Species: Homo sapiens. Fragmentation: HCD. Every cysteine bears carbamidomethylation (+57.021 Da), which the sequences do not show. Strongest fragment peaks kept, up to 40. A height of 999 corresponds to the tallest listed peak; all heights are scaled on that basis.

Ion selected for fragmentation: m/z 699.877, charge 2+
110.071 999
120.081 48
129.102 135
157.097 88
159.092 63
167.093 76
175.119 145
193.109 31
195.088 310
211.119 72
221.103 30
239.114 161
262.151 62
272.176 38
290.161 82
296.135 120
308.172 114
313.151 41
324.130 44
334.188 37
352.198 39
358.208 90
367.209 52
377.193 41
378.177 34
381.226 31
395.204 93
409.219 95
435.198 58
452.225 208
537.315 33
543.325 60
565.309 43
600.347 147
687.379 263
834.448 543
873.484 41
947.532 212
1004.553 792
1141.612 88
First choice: [Carbamyl]-LTHGIFSGPAISR (99%)
Modified residues: carbamylation on the N-terminus
Order taken from the database: P9-I11
Assignments:
- 175.119: y1
- 262.151: y2
- 543.325: y5
- 600.347: y6
- 687.379: y7
- 834.448: y8
- 947.532: y9
- 1004.553: y10
- 1141.612: y11
- 157.097: b1
- 395.204: b3
- 452.225: b4
- 565.309: b5
- 358.208: y3-NH3
- 377.193: b3-H2O
- 129.102: a1
- 367.209: a3
- 537.315: a5
- 167.093: internal HG-CO
- 195.088: internal HG
- 211.119: internal TH-CO
- 221.103: internal TH-H2O
- 239.114: internal TH
- 296.135: internal THG
- 308.172: internal HGI
- 313.151: internal SGPA
- 409.219: internal THGI
- 110.071: imm H
- 120.081: imm F